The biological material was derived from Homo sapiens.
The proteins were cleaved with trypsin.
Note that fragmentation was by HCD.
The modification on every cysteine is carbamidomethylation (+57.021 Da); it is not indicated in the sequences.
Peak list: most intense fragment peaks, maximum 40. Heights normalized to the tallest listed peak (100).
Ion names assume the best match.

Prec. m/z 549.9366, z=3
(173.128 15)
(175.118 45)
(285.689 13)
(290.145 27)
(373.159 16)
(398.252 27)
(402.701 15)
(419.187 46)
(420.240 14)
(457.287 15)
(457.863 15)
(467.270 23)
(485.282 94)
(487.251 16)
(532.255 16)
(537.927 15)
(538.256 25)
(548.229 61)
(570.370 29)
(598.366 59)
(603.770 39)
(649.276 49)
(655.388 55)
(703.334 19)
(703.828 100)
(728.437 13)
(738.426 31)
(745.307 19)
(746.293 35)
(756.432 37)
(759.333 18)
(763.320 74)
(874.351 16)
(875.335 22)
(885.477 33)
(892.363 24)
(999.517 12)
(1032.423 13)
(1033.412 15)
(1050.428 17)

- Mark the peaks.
  m/z 175.118: y1+
m/z 290.145: y2+
m/z 373.159: y6-H2O++
m/z 398.252: b3+
m/z 419.187: y3+
m/z 457.287: a4+
m/z 467.270: b4-H2O+
m/z 485.282: b4+
m/z 548.229: y4+
m/z 570.370: a5+
m/z 598.366: b5+
m/z 649.276: y5+
m/z 655.388: b6+
m/z 728.437: a7+
m/z 738.426: b7-H2O+
m/z 745.307: y6-H2O+
m/z 746.293: y6-NH3+
m/z 756.432: b7+
m/z 763.320: y6+
m/z 874.351: y7-H2O+
m/z 875.335: y7-NH3+
m/z 885.477: b8+
m/z 892.363: y7+
m/z 999.517: b9+
m/z 1032.423: y9-H2O+
m/z 1033.412: y9-NH3+
m/z 1050.428: y9+

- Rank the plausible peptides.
  RLQSIGTENTEEN(deam)R
ID confidence: 99%

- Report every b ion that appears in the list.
  b3, b4, b5, b6, b7, b8 and b9.

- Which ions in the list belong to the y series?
  y1, y2, y3, y4, y5, y6, y7 and y9.

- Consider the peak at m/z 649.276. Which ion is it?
  The annotation at m/z 649.276 is y5+, which stands for the last 5 residues (TEENR), charge 1+.